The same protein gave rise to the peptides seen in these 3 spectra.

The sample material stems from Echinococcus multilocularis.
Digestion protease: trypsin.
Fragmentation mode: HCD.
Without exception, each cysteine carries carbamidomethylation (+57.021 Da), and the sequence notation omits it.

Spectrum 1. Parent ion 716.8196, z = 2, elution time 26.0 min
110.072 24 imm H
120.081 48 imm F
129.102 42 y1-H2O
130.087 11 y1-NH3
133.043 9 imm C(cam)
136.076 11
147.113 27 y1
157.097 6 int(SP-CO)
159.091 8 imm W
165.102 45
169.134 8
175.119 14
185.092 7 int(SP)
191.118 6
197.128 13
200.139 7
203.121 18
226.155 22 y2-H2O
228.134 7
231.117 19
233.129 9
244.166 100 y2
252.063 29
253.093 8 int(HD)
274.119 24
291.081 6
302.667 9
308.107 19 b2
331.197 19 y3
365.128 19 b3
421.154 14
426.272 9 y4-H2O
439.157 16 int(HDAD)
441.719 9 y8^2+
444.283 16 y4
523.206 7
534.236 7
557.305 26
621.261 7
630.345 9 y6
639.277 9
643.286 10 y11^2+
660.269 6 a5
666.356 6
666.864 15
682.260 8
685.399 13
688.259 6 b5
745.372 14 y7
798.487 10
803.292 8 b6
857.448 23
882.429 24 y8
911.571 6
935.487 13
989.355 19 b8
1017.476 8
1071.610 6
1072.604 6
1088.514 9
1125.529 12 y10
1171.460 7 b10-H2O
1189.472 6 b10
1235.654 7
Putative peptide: FCGWHDADLSPK (very high)
Probable co-eluting peptide: VPYCLLKPTSPR, 2+, precursor 715.90. Ions: y1 175.12, b2 197.13, y5 557.31, y6 685.40, y7 798.49, y8 911.57

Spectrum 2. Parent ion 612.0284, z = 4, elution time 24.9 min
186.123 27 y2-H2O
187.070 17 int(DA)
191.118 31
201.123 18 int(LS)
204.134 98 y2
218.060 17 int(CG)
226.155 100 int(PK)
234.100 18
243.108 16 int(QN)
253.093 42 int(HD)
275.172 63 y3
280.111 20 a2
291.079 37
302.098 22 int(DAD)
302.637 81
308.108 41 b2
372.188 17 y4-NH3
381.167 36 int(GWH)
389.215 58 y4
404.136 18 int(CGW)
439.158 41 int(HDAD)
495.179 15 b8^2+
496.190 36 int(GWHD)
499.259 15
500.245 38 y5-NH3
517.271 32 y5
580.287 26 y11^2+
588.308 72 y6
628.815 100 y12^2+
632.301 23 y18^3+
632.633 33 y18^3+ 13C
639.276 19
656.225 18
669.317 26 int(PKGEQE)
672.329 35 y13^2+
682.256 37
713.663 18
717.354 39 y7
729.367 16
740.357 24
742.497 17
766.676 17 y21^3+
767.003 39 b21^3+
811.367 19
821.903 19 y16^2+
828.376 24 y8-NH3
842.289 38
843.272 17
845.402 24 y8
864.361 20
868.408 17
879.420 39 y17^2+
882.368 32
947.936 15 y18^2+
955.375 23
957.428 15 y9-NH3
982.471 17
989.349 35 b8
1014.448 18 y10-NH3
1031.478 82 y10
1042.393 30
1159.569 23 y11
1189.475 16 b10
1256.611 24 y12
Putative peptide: FCGWHDADLSPKGEQEAQNAGK (very high)

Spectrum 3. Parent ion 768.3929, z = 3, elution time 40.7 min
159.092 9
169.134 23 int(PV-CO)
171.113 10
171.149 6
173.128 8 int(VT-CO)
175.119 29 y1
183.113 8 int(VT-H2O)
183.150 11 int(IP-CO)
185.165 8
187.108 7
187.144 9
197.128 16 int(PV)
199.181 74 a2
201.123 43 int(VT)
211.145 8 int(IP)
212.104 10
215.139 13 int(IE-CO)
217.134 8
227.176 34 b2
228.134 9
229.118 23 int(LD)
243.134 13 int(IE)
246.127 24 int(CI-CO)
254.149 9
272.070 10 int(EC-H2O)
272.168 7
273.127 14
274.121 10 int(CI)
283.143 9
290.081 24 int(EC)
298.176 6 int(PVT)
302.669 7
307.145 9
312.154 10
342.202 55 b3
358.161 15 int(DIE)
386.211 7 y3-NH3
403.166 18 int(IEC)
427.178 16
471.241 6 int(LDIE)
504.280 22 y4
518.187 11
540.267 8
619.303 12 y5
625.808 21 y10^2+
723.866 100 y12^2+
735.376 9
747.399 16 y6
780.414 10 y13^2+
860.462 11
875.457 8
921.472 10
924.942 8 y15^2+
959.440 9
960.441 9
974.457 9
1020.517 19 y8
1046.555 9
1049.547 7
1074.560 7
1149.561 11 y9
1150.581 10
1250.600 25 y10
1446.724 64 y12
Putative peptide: LLDIECIPVTECLKDTVER (very high)

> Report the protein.
phosphoglycerate mutase (2,3-diphosphoglycerate-dependent) (EmuJ_000799500, A0A068YDW9).

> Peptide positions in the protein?
FCGWHDADLSPK (23-34), FCGWHDADLSPKGEQEAQNAGK (23-44), LLDIECIPVTECLKDTVER (143-161).

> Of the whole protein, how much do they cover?
Covered residues: 41/297 (14%).